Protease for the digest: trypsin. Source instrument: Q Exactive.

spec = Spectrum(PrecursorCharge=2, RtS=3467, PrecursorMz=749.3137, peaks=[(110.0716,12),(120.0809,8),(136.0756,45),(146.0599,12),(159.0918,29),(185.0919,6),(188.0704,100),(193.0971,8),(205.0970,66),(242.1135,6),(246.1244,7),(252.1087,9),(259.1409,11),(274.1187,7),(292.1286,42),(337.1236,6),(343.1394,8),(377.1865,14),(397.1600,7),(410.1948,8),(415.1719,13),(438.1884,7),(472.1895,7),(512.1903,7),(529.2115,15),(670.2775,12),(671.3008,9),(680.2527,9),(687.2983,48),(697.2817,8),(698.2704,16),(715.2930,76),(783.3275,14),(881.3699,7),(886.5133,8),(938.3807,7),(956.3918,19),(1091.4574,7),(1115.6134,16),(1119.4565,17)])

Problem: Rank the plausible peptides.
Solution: YNHGGWPSGYSSW (99%)

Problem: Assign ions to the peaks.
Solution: 205.0970 is y1 +W; 292.1286 is y2 +S; 783.3275 is y7; 415.1719 is b3 +YNH; 472.1895 is b4 +G; 529.2115 is b5 +G; 715.2930 is b6 +W; 956.3918 is b9 +PSG; 1119.4565 is b10 +Y; 274.1187 is y2-H2O; 397.1600 is b3-H2O; 512.1903 is b5-NH3; 697.2817 is b6-H2O; 698.2704 is b6-NH3; 881.3699 is b8-H2O; 938.3807 is b9-H2O; 687.2983 is a6; 1091.4574 is a10; 185.0919 is int. PS; 242.1135 is int. PSG; 252.1087 is int. NH; 438.1884 is int. HGGW; 110.0716 is Imm-H; 136.0756 is Imm-Y; 159.0918 is Imm-W

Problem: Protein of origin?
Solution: Tetra-peptide repeat homeobox protein 1 (100578625, A0A7M7GBH3), residues 154 to 166.

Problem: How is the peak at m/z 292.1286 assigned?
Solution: It is y2 at m/z 292.1286: the last 2 residues (SW), charge 1+.